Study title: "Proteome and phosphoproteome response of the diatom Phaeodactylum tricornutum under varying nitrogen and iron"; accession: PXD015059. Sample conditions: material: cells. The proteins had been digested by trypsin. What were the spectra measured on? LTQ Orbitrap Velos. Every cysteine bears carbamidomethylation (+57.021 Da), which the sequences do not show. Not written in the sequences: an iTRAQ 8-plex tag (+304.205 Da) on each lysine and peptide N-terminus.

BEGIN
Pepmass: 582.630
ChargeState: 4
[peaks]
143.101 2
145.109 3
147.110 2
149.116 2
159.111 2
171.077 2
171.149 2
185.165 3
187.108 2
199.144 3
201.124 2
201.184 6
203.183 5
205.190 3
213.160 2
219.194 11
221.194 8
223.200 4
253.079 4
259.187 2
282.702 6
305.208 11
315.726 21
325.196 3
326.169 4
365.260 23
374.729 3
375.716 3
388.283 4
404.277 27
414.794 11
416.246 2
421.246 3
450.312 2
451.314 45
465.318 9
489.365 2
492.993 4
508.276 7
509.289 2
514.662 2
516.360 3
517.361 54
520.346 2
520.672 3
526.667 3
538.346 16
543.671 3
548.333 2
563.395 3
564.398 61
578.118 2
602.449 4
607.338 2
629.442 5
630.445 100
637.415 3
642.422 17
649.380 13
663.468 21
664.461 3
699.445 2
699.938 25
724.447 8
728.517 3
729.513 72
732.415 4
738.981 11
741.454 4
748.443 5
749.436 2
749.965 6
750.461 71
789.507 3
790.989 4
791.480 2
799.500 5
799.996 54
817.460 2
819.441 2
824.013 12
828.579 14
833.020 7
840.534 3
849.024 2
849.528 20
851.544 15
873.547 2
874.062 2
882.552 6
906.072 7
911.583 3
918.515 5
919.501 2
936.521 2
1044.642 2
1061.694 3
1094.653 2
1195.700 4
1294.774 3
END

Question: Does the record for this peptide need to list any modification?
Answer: None to report.

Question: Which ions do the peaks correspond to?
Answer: y1 +K (451.314) | y2 +L (564.398) | y2++ (282.702) | y3 +V (663.468) | y5 +TS (851.544) | y6++ +K (642.422) | y7++ +D (699.938) | y8++ +T (750.461) | y9++ +V (799.996) | y10++ +V (849.528) | y11++ +L (906.072) | b1 +V (404.277) | b2 +L (517.361) | b3 +L (630.445) | b4 +V (729.513) | b5 +V (828.579) | b8++ +TDK (738.981) | b9++ +T (789.507) | b10++ +S (833.020) | b11++ +V (882.552) | y8-H2O++ (741.454) | y9-H2O++ (790.989) | y9-NH3++ (791.480) | b10-H2O++ (824.013) | b11-H2O++ (873.547) | a2 (489.365) | a3 (602.449) | internal-SV-CO (159.111) | internal-VV-CO (171.149) | internal-LV-CO (185.165) | internal-SV (187.108) | internal-VV (199.144) | internal-VT (201.124) | internal-LV (213.160) | internal-DK (548.333) | internal-TDK (649.380) | internal-VTDK (748.443) | whole tag (305.208)

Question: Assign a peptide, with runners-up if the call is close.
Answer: VLLVVTDKTSVLK
Assignment confidence: 99%

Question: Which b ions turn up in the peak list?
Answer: b1, b2, b3, b4, b5, b8, b9, b10 and b11.

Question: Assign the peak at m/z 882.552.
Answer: Ion b11++ is the peak at m/z 882.552: the first 11 residues (VLLVVTDKTSV), charge 2+.

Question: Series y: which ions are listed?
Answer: y1, y2, y3, y5, y6, y7, y8, y9, y10 and y11.